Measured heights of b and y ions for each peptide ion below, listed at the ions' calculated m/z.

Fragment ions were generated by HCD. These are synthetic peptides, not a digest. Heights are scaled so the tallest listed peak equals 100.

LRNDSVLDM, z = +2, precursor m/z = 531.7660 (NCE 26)
150.058 39 y1
265.085 78 y2
343.185 3 b6++
378.169 11 y3
399.727 4 b7++
457.241 18 b8++
499.262 4 b4
586.294 12 b5
685.363 79 b6
798.447 100 b7
913.474 60 b8

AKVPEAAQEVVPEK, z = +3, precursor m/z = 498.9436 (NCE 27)
147.113 5 y1
200.139 16 b2
263.155 1 b5++
276.155 4 y2
298.674 6 b6++
299.208 13 b3
334.192 11 b7++
373.208 100 y3
396.261 2 b4
398.222 8 b8++
414.727 7 y7++
450.245 2 y8++
462.743 9 b9++
472.277 32 y4
512.277 3 b10++
525.303 12 b5
571.345 30 y5
596.340 38 b6
598.812 15 y11++
648.346 5 y12++
667.377 24 b7
700.388 52 y6
795.436 10 b8
828.446 20 y7
899.483 4 y8
924.479 13 b9
970.520 3 y9
1023.547 5 b10

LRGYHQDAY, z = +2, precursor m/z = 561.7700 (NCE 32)
182.081 11 y1
253.118 2 y2
270.192 2 b2
314.172 8 b5++
378.201 18 b6++
435.714 100 b7++
471.233 19 b8++
490.277 6 b4
496.204 1 y4
627.336 33 b5
633.263 1 y5
755.395 3 b6
870.422 4 b7
941.459 2 b8

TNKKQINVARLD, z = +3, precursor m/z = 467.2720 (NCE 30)
134.045 4 y1
216.098 16 b2
247.129 2 y2
300.677 5 b5++
344.193 4 b3
357.219 8 b6++
403.230 14 y3
414.240 8 b7++
463.775 7 b8++
472.288 4 b4
474.267 100 y4
528.812 27 y9++
573.336 68 y5
592.859 53 y10++
600.346 12 b5
649.881 18 y11++
687.378 72 y6
713.430 4 b6
800.462 18 y7
928.521 13 y8
1056.616 4 y9

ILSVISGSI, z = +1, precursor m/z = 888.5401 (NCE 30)
219.134 8 y2
227.175 51 b2
276.155 12 y3
314.207 64 b3
363.187 16 y4
413.276 100 b4
476.271 29 y5
526.360 12 b5

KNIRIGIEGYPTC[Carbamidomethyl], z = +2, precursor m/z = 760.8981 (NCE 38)
179.048 100 y1
280.096 73 y2
356.229 4 b3
377.149 77 y3
398.264 1 b7++
462.785 1 b8++
491.296 6 b9++
512.330 13 b4
540.212 3 y4
572.827 2 b10++
625.414 2 b5
682.436 5 b6
795.520 6 b7
924.562 13 b8
981.584 30 b9
1144.647 23 b10
1165.567 2 y10
1278.651 1 y11
1342.748 1 b12
1392.694 4 y12

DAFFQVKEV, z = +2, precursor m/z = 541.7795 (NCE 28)
118.086 22 y1
187.071 46 b2
247.129 8 y2
334.140 59 b3
375.224 67 y3
448.747 21 y7++
474.292 42 y4
481.208 11 b4
602.351 60 y5
609.267 12 b5
708.335 16 b6
749.419 100 y6
836.430 3 b7
896.488 39 y7
965.473 25 b8

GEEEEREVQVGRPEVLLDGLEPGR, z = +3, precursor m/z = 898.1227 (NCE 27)
175.119 6 y1
329.193 54 y3
628.341 65 y6
647.854 3 y12++
699.834 29 b12++
730.300 2 b6
743.368 6 y7
754.415 7 y14++
803.949 2 y15++
812.882 9 b14++
856.452 7 y8
859.343 5 b7
867.979 7 y16++
917.513 11 y17++
969.536 5 y9
975.500 4 b17++
982.034 4 y18++
1033.013 100 b18++
1061.524 8 b19++
1068.605 4 y10
1086.470 2 b9
1118.066 4 b20++
1182.588 57 b21++
1185.538 3 b10
1259.625 3 b23++
1294.700 19 y12

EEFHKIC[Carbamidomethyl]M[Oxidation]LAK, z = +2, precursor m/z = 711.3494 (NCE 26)
147.113 30 y1
218.150 33 y2
259.092 30 b2
331.234 6 y3
406.161 7 b3
508.773 59 y8++
543.220 39 b4
582.307 100 y9++
638.300 76 y5
646.828 25 y10++
671.315 43 b5
751.384 75 y6
784.399 25 b6
879.479 68 y7
1016.538 23 y8
1204.549 7 b9
1275.586 11 b10